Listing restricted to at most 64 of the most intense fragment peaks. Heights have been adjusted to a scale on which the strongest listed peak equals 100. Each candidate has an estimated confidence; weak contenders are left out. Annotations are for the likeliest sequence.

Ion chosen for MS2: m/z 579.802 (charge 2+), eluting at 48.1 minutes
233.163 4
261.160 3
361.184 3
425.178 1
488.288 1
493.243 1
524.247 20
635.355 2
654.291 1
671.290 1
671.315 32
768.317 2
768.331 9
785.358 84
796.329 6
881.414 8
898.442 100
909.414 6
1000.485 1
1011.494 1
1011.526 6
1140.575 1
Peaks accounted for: y3 361.18; y4 524.25; y5 671.32; y6 785.36; y7 898.44; y8 1011.53; b2 261.16; b4 488.29; b5 635.36; y5-17 654.29; y6-17 768.33; y7-17 881.41; a2 233.16
Suggested sequence: FIINFYEGR
Confidence: almost certain, 99%
Runners-up: none close
Modifications: none
Elemental formula: C56H79N13O14
Calculated monoisotopic mass: 1157.5869 Da
Share of listed intensity explained: 93%
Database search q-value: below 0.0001
Protein match: Gliding motility-associated C-terminal domain-containing protein (D1632_12900, A0A3M7L6Z6)
Protein positions: 179-187
Taxon: Chryseobacterium nematophagum
Order not shown by the fragments: E7-R9

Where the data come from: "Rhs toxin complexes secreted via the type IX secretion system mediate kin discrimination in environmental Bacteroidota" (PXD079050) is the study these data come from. The sample material stems from Chryseobacterium nematophagum. Sample conditions: material: culture supernatant (secreted proteins); genotype: wild type; time: overnight culture; extract: TCA precipitation. Proteins were proteolysed with trypsin. Spectra from timsTOF HT.